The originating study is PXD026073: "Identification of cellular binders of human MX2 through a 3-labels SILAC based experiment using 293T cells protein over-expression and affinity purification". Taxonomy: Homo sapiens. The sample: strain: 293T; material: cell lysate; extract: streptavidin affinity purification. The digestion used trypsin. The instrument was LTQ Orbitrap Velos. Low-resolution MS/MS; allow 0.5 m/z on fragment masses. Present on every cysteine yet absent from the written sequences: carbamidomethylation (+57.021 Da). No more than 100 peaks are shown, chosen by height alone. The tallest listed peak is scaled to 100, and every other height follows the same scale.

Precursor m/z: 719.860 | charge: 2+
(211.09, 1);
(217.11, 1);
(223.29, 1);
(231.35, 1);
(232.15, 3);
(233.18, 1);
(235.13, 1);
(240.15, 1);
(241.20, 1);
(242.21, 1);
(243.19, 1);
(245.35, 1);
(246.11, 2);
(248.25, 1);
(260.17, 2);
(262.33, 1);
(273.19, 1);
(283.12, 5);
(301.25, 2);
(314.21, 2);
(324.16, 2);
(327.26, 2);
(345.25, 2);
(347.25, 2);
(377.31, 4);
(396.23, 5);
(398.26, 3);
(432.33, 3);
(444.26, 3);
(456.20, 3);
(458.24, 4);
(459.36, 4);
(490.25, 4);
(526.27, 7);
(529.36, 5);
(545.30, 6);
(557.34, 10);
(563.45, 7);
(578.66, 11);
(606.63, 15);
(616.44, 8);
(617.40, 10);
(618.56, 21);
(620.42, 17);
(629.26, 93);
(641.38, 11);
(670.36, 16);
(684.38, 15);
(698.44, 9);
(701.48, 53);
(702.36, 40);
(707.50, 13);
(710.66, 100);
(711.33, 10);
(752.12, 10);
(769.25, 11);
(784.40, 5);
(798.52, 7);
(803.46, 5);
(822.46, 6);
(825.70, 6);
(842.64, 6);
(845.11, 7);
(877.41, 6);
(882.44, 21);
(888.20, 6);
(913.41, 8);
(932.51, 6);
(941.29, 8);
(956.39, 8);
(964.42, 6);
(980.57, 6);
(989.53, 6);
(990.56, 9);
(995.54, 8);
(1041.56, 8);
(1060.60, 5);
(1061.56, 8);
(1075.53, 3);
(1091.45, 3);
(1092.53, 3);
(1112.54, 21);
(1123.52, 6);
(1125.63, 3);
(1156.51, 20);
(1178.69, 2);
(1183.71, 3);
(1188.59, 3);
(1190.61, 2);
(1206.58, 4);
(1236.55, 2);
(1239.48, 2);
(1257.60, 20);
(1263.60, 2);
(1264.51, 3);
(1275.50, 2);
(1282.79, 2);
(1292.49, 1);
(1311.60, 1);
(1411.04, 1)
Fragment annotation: 283.12 (y2), 398.26 (y3), 526.27 (y4), 641.38 (y5), 769.25 (y6), 882.44 (y7), 995.54 (y8), 1123.52 (y9), 1236.55 (y10), 684.38 (y11^2+), 444.26 (b4), 557.34 (b5), 670.36 (b6), 798.52 (b7), 913.41 (b8), 1041.56 (b9), 1156.51 (b10), 1257.60 (b11), 629.26 (b11^2+), 529.36 (a5), 710.66 (precursor-18^2+)
Match: AMLQLLQDKDTY
Confidence: 0.90
Next best: none
Share of listed intensity explained: 46%
Cleavages seen: 11 of 11
Protein: Interferon-induced GTP-binding protein Mx1 (MX1, P20591)
Position in protein: 615-626
Taxon: Homo sapiens
Neutral mass: 1437.705 Da
Order not fixed by the main ion series: none